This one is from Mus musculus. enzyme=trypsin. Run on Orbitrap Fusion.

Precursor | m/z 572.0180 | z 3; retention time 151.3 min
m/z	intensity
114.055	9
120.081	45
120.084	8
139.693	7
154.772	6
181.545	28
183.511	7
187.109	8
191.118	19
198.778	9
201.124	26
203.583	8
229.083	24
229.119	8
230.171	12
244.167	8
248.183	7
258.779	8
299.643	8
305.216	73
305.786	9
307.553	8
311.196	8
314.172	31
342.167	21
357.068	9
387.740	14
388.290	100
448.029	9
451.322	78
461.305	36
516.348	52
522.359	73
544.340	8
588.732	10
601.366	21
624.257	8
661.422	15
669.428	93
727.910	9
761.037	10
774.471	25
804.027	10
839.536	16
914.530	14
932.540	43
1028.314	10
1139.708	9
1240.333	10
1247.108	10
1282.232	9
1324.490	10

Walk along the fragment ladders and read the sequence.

The 3+ precursor ion, m/z 572.0180, has neutral mass 1713.032 Da.

y series, C-terminal residue first, counted from water plus a proton (19.018):
y1 451.322: +432.304 = K(+304.21)
y2 522.359: +71.037 = A
y3 669.428: +147.069 = F
y5 839.536: +170.108 = a gap, perhaps A + V, or G + L/I
End of the y ladder to MH+: 874.50 = a gap (residues unknown)

b ladder, read from the N-terminal end, beginning with a proton (1.007):
b1 114.055: +113.048 = A with the terminal +42.01
b2 229.083: +115.028 = D
b3 342.167: +113.084 = L/I
b4 774.471: +432.304 = K(+304.21)
b6 932.540: +158.069 = a gap, perhaps A + S, or G + T

Between the cleavages of b 774.471 and y 839.536, by the precursor mass: 101.04 = T
Between the cleavages of b 932.540 and y 839.536, by the precursor mass: 57.03 = G
Between the cleavages of b 932.540 and y 669.428, by the precursor mass: 113.08 = L/I

(ac)-ADIK(tmtpro)TGIFAK(tmtpro), calculated mass 1713.032 Da, is the peptide that was matched. Telling L from I takes more than these masses.

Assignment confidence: confident
Labelled peaks:
114.055	b1
120.081	imm(F)
201.124	int(DI-CO)
229.083	b2
229.119	int(DI)
305.216	whole tag
314.172	a3
342.167	b3
387.740	b4²⁺
451.322	y1
522.359	y2
661.422	int(DIK(tmtpro))
669.428	y3
774.471	b4
839.536	y5
914.530	b6-H2O
932.540	b6